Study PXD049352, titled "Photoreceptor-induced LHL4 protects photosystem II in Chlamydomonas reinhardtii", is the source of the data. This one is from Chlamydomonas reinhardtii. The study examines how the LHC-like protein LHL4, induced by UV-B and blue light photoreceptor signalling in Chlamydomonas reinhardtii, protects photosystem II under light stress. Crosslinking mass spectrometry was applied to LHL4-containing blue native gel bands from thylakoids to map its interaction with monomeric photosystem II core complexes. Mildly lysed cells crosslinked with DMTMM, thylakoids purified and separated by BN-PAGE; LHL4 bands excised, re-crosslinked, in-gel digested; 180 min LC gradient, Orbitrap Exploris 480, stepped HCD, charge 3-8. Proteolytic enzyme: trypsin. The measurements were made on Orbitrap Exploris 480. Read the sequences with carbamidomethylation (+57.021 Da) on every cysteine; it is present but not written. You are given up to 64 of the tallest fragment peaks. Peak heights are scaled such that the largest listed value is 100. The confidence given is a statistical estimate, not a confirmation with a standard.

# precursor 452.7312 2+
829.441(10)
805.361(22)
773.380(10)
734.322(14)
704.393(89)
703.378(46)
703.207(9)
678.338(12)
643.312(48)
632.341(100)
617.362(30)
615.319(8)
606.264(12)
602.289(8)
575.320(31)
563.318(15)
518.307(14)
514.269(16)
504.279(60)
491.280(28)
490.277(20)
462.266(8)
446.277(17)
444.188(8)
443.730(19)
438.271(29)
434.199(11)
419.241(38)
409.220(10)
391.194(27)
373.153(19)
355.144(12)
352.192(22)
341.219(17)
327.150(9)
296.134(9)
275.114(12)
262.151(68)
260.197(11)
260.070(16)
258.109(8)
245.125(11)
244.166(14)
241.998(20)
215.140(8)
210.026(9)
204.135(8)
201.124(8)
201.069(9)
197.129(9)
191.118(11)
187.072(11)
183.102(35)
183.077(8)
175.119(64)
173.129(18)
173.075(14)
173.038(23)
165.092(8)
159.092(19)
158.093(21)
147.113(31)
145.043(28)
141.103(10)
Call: unknown
Observed mass: 903.448 Da